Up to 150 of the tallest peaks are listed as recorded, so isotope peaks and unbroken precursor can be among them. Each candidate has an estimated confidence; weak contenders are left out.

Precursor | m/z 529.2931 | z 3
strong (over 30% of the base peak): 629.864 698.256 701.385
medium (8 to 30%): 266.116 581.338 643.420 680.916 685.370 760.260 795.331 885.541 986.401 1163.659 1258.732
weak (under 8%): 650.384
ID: ANAAPFEELQLVKR
Confidence: good, 90%
Close rivals: none
Elemental formula: C71H116N20O21 | Calculated mass: 1584.8624 Da | Precursor mass error: -3.1 ppm | Residues the ladder does not order: A1-A4, F6-E7, E8-L9, Q10-R14
Identified fragments: 643.42 (y5), 885.54 (y7), 581.34 (y9 2+), 1258.73 (y10), 629.86 (y10 2+)

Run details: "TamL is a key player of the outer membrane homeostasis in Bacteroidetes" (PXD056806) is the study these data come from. Sampled organism(s): Flavobacterium johnsoniae. Sample details: medium: CYE medium. The enzyme used for digestion was trypsin. Measurements were performed with timsTOF Pro as the instrument.